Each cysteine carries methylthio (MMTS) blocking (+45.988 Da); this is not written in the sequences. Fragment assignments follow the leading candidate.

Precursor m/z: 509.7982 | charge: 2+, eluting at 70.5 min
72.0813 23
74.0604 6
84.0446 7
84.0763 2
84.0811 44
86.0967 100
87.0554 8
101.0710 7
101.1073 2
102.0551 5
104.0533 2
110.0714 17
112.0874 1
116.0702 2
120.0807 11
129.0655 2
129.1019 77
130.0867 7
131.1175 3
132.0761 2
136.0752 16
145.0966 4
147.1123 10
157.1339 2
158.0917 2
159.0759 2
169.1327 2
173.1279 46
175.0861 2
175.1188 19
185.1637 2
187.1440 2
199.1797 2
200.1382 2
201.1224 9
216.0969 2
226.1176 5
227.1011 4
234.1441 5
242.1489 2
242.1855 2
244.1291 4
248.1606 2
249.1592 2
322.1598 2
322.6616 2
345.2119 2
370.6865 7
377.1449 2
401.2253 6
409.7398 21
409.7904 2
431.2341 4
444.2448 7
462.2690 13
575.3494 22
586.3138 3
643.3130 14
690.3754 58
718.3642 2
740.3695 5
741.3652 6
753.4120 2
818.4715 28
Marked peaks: 84.0811 (Imm-K-NH3), 86.0967 (Imm-L/I), 101.1073 (Imm-K), 112.0874 (Imm-R-NH3), 158.0917 (y1-NH3), 173.1279 (a2), 175.1188 (y1), 201.1224 (b2), 242.1855 (internal-LK), 244.1291 (internal-KD), 401.2253 (y7-NH3^2), 409.7398 (y7^2), 444.2448 (b4), 462.2690 (y4), 575.3494 (y5), 690.3754 (y6), 818.4715 (y7)
Match: SLKDLSSLR
Conf.: 0.99
Modifications: none
Theoretical neutral mass: 1017.5819 Da
Precursor error: -0.0 ppm
Matched intensity: 56%
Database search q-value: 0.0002
Stretches of unproven order: S1-L2, S6-L8

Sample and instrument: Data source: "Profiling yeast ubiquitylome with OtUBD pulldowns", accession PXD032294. Origin (species): Saccharomyces cerevisiae. Peptides were produced with trypsin as the protease. Acquired on Q Exactive.